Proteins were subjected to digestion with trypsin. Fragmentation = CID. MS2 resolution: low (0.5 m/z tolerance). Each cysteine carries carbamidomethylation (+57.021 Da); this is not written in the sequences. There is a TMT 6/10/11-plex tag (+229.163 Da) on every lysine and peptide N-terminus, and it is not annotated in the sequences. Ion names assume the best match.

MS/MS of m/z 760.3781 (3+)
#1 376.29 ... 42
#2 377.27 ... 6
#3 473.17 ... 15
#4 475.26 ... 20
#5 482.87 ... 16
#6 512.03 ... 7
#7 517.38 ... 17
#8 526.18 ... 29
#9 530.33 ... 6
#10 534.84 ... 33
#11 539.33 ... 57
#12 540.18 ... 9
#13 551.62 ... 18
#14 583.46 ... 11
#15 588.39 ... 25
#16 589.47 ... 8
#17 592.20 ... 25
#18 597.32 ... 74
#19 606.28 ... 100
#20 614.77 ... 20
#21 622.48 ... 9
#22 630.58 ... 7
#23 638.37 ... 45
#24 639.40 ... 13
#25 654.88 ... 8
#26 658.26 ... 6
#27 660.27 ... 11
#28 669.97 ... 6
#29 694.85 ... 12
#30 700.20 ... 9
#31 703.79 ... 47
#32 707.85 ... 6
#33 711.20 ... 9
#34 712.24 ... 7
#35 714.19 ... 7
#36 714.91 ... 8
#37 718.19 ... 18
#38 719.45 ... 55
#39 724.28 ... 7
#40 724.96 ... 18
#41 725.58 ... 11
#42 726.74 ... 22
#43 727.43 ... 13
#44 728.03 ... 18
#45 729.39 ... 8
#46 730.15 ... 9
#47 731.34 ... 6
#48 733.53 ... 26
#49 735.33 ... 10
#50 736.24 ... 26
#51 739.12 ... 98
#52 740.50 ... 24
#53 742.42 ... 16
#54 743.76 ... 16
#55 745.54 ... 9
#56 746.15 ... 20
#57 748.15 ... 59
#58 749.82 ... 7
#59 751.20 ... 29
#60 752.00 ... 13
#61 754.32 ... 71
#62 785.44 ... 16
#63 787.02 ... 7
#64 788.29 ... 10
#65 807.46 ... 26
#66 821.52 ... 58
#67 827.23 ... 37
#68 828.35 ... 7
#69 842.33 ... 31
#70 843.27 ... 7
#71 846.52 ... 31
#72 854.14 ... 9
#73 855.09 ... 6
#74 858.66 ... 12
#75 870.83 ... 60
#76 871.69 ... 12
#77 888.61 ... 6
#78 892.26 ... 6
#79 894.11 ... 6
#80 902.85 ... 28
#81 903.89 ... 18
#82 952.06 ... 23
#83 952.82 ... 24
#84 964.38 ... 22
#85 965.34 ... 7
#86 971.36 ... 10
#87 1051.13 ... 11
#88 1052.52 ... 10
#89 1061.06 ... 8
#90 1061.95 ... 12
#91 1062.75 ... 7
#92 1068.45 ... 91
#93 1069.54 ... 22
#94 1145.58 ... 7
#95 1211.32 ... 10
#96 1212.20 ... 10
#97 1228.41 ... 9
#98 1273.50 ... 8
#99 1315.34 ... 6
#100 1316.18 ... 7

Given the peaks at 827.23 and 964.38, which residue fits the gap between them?
With a residue mass of 137.06, histidine (H) matches the gap of 137.15.

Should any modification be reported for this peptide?
Modifications to report: none.

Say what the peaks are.
y1	376.29
y2	539.33
y3	638.37
y4	785.44
y5	842.33
y6	971.36
y7	1068.45
y7²⁺	534.84
y8	1228.41
y8²⁺	614.77
y9²⁺	658.26
y10²⁺	726.74
b5	827.23
b6	964.38
b6²⁺	482.87
b8	1211.32
b8²⁺	606.28
b9²⁺	654.88
b10²⁺	719.45
b11²⁺	748.15
b12²⁺	821.52
b13²⁺	870.83
b14²⁺	952.82
b8-H2O²⁺	597.32
precursor-H2O³⁺	754.32
y1+i	377.27
y2+i	540.18
y3+i	639.40
b5+i	828.35
y5+i	843.27
b6+i	965.34
y7+i	1069.54
b8+i	1212.20

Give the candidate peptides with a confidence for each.
AFTYDHSCPEGFVYK [99%]